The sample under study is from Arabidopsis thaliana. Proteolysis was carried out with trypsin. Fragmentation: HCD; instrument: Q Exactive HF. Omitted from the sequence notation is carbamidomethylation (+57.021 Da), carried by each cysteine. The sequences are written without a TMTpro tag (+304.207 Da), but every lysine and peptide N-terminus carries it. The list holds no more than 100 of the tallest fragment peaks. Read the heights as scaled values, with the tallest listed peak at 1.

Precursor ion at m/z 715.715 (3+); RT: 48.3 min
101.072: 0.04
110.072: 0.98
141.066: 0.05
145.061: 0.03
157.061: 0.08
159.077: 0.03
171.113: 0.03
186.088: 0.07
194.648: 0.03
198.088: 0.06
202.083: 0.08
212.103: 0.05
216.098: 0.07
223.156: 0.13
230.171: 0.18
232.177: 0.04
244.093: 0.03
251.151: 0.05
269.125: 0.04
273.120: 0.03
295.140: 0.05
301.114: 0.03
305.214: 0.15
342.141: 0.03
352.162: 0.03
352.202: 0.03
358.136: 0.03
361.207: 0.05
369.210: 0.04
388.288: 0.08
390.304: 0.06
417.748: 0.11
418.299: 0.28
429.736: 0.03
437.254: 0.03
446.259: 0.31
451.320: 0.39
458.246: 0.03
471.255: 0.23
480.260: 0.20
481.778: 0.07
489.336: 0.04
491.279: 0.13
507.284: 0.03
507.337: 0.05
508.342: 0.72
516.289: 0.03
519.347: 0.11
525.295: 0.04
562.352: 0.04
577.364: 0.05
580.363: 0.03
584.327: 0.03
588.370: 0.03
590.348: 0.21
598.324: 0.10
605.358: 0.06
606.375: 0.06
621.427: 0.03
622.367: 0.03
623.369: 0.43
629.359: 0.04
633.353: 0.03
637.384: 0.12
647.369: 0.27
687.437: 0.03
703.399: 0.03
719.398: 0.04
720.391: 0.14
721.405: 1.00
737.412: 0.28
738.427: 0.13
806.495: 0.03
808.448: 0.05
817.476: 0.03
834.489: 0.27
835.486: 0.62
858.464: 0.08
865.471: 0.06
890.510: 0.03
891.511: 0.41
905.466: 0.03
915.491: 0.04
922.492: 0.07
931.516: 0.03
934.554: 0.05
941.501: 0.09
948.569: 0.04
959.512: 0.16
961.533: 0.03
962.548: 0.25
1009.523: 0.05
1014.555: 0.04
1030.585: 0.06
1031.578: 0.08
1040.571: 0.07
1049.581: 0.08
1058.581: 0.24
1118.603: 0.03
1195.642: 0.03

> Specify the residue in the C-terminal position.
K (lysine).

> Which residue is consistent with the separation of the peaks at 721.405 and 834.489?
The gap comes to 113.084. The residue that fits is leucine or isoleucine (L/I), residue mass 113.084.

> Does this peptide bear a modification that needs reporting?
Yes, the peptide bears deamidation on N15.

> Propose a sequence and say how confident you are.
LTSDLGASSSGGANN(deam)GK
Assignment confidence: confident

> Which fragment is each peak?
141.066 [int AS-H2O]; 145.061 [int SG]; 159.077 [int AS]; 171.113 [int LG]; 186.088 [int AN]; 198.088 [int GAS-H2O]; 202.083 [int SGG]; 216.098 [int GAS]; 273.120 [int SGGA]; 301.114 [int ANN(deam)]; 305.214 [cleaved tag]; 358.136 [int GANN(deam)]; 369.210 [y(4)^2]; 390.304 [a(1)]; 418.299 [b(1)]; 451.320 [y(1)]; 508.342 [y(2)]; 519.347 [b(2)]; 588.370 [b(3)-H2O]; 605.358 [y(3)-H2O]; 606.375 [b(3)]; 623.369 [y(3)]; 703.399 [b(4)-H2O]; 719.398 [y(4)-H2O]; 720.391 [y(4)-NH3]; 721.405 [b(4)]; 737.412 [y(4)]; 806.495 [a(5)]; 808.448 [y(5)]; 834.489 [b(5)]; 865.471 [y(6)]; 891.511 [b(6)]; 905.466 [y(7)-NH3]; 922.492 [y(7)]; 934.554 [a(7)]; 962.548 [b(7)]; 1009.523 [y(8)]; 1031.578 [b(8)-H2O]; 1049.581 [b(8)]; 1118.603 [b(9)-H2O]

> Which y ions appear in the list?
y1, y2, y3, y4, y5, y6, y7 and y8.

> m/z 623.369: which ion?
The signal at m/z 623.369 corresponds to y(3), namely the last 3 residues (NGK), charge 1+.

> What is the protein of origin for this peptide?
Pyrophosphate-energized vacuolar membrane proton pump 1 (AVP1, P31414), residues 39 to 55 (not unique: other genes encoding it, 1).

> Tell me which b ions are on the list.
b1, b2, b3, b4, b5, b6, b7 and b8.